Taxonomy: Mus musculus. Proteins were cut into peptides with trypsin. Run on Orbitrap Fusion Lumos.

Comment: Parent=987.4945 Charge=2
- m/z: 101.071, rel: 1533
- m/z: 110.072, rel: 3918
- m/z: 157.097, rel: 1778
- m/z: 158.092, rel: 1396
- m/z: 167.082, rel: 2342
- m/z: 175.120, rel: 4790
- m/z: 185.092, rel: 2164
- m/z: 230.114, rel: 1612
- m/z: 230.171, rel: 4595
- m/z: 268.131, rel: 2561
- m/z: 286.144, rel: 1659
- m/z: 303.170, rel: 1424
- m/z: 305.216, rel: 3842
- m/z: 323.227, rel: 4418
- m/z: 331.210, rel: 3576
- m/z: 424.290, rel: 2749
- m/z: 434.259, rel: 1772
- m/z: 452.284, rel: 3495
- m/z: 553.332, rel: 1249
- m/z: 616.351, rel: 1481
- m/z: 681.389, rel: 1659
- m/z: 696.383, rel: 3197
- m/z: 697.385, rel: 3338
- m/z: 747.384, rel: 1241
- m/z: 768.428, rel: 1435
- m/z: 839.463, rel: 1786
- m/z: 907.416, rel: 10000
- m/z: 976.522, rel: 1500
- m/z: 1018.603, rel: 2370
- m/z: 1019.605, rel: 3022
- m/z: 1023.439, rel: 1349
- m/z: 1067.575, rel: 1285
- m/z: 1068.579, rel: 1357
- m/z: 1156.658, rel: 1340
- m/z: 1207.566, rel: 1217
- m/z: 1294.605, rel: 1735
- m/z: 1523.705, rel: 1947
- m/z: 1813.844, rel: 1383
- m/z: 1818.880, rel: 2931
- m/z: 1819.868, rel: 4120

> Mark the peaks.
mz,ion
175.120,y1 +R
331.210,y3 +VG
747.384,y7
907.416,y8 +C(cam)
452.284,b1 +(tmtpro)-F
553.332,b2 +T
681.389,b3 +Q
768.428,b4 +S
839.463,b5 +A
1067.575,b7 +LD
158.092,y1-NH3
424.290,a1
101.071,Q immonium
305.216,whole tag
1068.579,b7 M+1

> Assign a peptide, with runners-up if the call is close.
1) (tmtpro)-FTQSALDC(cam)MGVEVGR, firm

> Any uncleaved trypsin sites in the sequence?
None.